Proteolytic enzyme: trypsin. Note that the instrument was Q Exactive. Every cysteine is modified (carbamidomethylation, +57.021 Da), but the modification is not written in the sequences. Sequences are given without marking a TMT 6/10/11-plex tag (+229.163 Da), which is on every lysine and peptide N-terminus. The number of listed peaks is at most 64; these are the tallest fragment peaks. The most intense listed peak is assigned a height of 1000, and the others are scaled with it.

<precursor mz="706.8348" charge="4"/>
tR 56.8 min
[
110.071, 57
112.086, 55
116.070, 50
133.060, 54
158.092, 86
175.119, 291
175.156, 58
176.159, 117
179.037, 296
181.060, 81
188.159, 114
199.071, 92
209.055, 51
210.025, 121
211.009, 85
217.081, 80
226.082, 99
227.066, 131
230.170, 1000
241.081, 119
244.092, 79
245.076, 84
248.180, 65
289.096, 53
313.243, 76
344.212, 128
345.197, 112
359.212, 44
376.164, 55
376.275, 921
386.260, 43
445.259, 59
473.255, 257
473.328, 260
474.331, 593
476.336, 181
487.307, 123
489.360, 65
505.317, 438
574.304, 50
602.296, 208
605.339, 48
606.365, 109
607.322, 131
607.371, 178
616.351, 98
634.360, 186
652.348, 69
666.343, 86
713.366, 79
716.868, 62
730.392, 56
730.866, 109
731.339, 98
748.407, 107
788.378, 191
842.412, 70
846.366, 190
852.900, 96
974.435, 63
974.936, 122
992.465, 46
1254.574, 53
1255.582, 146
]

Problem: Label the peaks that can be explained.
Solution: 376.275 y1 +K | 505.317 y2 +E | 634.360 y3 +E | 748.407 y4 +N | 344.212 b1 +N | 473.255 b2 +E | 602.296 b3 +E | 731.339 b4 +E | 846.366 b5 +D | 666.343 b7++ +QK | 730.866 b8++ +E | 788.378 b9++ +D | 852.900 b10++ +E | 974.936 b12++ +ED | 487.307 y2-H2O | 616.351 y3-H2O | 730.392 y4-H2O | 445.259 a2 | 574.304 a3 | 230.170 whole tag

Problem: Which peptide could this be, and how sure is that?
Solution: NEEEDQKEDEEDQNEEK
Est. probability: 99%

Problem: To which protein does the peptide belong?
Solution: High mobility group nucleosome-binding domain-containing protein 5 (HMGN5, P82970), residues 125 to 141.

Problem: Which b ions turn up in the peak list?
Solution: b1, b2, b3, b4, b5, b7, b8, b9, b10 and b12.

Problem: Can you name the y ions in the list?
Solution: y1, y2, y3 and y4.

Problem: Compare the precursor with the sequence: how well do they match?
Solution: Calculation gives m/z 706.8357, hence an error of -1.3 ppm.